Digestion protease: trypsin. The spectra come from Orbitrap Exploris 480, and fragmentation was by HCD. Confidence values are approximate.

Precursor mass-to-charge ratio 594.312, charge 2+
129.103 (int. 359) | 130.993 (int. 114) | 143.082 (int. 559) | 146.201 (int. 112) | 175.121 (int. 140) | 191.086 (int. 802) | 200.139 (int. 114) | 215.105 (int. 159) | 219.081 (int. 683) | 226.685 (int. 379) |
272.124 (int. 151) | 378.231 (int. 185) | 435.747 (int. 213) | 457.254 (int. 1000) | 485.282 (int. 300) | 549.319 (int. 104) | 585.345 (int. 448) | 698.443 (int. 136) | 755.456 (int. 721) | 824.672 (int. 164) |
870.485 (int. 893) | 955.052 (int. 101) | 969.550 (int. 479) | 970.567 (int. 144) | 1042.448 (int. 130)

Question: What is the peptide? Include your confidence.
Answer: SMVDGLKPGQR (very high)

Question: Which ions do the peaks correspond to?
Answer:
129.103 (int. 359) [n/a] | 130.993 (int. 114) [n/a] | 143.082 (int. 559) [n/a] | 146.201 (int. 112) [n/a] | 175.121 (int. 140) [y_1] | 191.086 (int. 802) [a_2] | 200.139 (int. 114) [n/a] | 215.105 (int. 159) [internal VD] | 219.081 (int. 683) [b_2] | 226.685 (int. 379) [n/a] |
272.124 (int. 151) [internal VDG] | 378.231 (int. 185) [y_7++] | 435.747 (int. 213) [y_8++] | 457.254 (int. 1000) [y_4] | 485.282 (int. 300) [y_9++] | 549.319 (int. 104) [n/a] | 585.345 (int. 448) [y_5] | 698.443 (int. 136) [y_6] | 755.456 (int. 721) [y_7] | 824.672 (int. 164) [n/a] |
870.485 (int. 893) [y_8] | 955.052 (int. 101) [n/a] | 969.550 (int. 479) [y_9] | 970.567 (int. 144) [n/a] | 1042.448 (int. 130) [n/a]

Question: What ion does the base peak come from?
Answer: The m/z 457.254 peak is y_4, meaning the last 4 residues (PGQR), charge 1+.

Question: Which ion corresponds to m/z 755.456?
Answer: m/z: 755.456 | Ion: y_7 | Description: the last 7 residues (GLKPGQR), charge 1+

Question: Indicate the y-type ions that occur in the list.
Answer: y1, y4, y5, y6, y7, y8 and y9.

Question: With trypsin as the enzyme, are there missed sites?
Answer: Count: 0.